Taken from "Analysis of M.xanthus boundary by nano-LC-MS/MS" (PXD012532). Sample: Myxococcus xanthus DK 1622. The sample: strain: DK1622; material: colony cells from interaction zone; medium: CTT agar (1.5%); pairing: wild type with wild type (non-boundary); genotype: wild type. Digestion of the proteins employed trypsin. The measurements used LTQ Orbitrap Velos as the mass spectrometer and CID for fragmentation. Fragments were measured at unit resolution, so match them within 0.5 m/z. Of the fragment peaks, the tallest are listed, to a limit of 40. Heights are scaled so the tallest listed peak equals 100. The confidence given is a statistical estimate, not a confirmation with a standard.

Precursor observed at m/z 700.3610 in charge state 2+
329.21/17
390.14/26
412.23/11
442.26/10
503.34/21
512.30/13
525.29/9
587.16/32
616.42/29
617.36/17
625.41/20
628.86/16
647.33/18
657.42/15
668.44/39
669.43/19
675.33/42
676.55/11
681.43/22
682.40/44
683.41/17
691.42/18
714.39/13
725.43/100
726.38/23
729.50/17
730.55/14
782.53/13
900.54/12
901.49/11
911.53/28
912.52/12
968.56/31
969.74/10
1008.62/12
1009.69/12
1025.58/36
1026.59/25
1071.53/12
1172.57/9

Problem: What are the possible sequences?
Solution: AGVFGGWGPELGPR (firm, 99%)

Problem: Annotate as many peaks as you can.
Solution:
725.43 → y_7
675.33 → b_7
668.44 → y_6
1025.58 → y_10
587.16 → y_11^2+
968.56 → y_9
911.53 → y_8
1026.59 → y_10 isotope
726.38 → y_7 isotope
669.43 → y_6 isotope
691.42 → prec-H2O^2+
647.33 → a_7
329.21 → y_3
657.42 → b_7-H2O
714.39 → b_8-H2O
1071.53 → b_11
912.52 → y_8 isotope
442.26 → y_4
969.74 → y_9 isotope
1172.57 → y_11

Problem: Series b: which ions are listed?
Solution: b7 and b11.

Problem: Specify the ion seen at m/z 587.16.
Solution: The peak at m/z 587.16 belongs to y_11^2+, i.e. the last 11 residues (FGGWGPELGPR), charge 2+.

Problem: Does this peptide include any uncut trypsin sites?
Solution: Zero missed sites.

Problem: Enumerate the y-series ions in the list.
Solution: y3, y4, y6, y7, y8, y9, y10 and y11.